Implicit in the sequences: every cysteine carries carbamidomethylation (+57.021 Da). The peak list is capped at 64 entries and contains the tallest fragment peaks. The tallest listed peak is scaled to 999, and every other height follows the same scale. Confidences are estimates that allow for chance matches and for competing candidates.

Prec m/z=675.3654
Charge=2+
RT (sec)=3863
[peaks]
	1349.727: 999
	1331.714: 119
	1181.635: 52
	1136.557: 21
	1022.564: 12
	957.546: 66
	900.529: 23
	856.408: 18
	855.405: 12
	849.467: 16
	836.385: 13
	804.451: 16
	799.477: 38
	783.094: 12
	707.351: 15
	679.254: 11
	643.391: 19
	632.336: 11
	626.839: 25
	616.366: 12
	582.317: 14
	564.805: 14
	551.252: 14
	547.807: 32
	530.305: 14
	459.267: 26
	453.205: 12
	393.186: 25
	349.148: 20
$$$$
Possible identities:
1. PASHGTGVIAGGAVR | confident, 99%
Elemental formula: C57H96N20O18
Theoretical neutral mass: 1348.7211 Da
Matched intensity: 81%
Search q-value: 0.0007
Source protein: Small ribosomal subunit protein uS5 (rpsE, A0A1J7BX65)
Protein's organism: Flavobacterium johnsoniae
Peptide ends: one end was not made by the enzyme
Residues the ladder does not order: G7-V8, G11-R15
Fragment assignments:
459.267: y5
530.305: y6
643.391: y7
799.477: y9
900.529: y10
957.546: y11
547.807: y12++
1181.635: y13
626.839: y14++
393.186: b4
551.252: b6
707.351: b8
582.317: y13-H2O++
1349.727: precursor

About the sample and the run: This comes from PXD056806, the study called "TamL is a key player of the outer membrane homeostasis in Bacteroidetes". Sampled organism(s): Flavobacterium johnsoniae. Experimental condition: medium: CYE medium. The sample was digested using trypsin. Analysis was carried out on timsTOF Pro.